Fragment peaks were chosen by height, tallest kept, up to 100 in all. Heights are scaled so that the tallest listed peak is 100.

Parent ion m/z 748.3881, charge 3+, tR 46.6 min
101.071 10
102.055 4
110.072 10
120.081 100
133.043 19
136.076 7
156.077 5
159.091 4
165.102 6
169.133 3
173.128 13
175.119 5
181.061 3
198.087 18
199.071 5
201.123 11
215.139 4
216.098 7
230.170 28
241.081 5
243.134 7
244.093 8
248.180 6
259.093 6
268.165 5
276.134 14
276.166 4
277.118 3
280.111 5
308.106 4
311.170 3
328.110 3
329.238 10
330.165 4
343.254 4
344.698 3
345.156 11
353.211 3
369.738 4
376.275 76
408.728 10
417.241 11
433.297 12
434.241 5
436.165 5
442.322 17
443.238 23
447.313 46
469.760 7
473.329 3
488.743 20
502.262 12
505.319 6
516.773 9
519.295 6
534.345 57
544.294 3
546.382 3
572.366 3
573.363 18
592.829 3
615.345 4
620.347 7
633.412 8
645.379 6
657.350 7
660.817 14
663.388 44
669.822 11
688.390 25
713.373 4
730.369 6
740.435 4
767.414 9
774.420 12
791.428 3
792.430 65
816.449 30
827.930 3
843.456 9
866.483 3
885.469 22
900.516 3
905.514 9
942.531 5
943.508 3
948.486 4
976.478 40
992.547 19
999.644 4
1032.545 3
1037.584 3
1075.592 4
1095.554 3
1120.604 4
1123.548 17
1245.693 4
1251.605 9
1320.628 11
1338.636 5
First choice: (tmt)-VLMDQC(cam)FQSIEESAK(tmt) [99%]
Modified residues: a TMT 6/10/11-plex tag on the N-terminus, carbamidomethylation on C6 and a TMT 6/10/11-plex tag on K15 | Molecular formula: C91[13C]8H161N21[15N]2O31S2 | Calculated mass: 2242.1379 Da | Bonds covered: 14 of 14 | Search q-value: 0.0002 | From protein: GAK system XXXCH domain-containing protein (DQK91_04140, A0A6P1ZJW0) | Position in protein: 8-22 | Taxon: Oceanidesulfovibrio marinus | Residues whose order the peaks leave open: none
Assignments: 101.071: Imm-Q, 102.055: Imm-E, 120.081: Imm-F, 133.043: Imm-C(cam), 173.128: int SI-CO, 198.087: int QS-H2O, 201.123: int SI, 215.139: int IE-CO, 216.098: int QS, 230.170: whole tag, 241.081: int EE-H2O, 243.134: int IE, 244.093: int DQ, 259.093: int EE, 276.134: int FQ, 280.111: int C(cam)F-CO, 308.106: int C(cam)F, 329.238: b1+, 330.165: int SIE, 376.275: y1+, 436.165: int QC(cam)F, 442.322: b2+, 447.313: y2+, 534.345: y3+, 573.363: b3+, 645.379: y4-H2O+, 663.388: y4+, 688.390: b4+, 774.420: y5-H2O+, 792.430: y5+, 816.449: b5+, 905.514: y6+, 948.486: a6+, 976.478: b6+, 992.547: y7+, 1095.554: a7+, 1120.604: y8+, 1123.548: b7+, 1251.605: b8+, 1320.628: b9-H2O+, 1338.636: b9+

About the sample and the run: Sample: Oceanidesulfovibrio marinus. Sample conditions: run type: fraction series; strain: CS1; material: cells. Enzymatic digestion was performed using trypsin. These are HCD spectra acquired on Q Exactive Plus.